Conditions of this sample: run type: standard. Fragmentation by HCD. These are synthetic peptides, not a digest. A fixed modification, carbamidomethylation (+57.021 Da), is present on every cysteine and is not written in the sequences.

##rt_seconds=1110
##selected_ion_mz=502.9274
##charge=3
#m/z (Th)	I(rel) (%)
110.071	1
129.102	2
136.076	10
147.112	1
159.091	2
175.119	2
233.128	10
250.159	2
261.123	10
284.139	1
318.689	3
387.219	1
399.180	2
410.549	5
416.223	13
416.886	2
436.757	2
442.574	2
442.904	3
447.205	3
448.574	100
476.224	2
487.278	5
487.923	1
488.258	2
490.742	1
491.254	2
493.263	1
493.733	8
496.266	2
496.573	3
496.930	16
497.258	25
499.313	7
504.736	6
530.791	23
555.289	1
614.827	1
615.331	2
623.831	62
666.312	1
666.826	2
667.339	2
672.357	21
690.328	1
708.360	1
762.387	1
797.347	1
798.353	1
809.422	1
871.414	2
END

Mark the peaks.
{"y11(3+)": 448.57, "y10(2+)": 623.83, "precursor-NH3(3+)": 497.26, "y9(2+)": 530.79, "y11(2+)": 672.36, "precursor-H2O(3+)": 496.93, "y10(3+)": 416.22, "a2": 233.13, "imm(Y)": 136.08, "b2": 261.12, "y4": 499.31, "b8(2+)": 504.74, "y8(2+)": 487.28, "b3": 447.21, "y5(2+)": 318.69, "y4(2+)": 250.16, "imm(W)": 159.09, "b7": 871.41, "y1": 175.12, "b11(2+)": 666.83, "y7(2+)": 436.76, "int(PW)": 284.14, "imm(H)": 110.07, "y10-H2O(2+)": 614.83, "y6(2+)": 387.22}

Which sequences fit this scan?
YPWSTVHHPARR (0.99)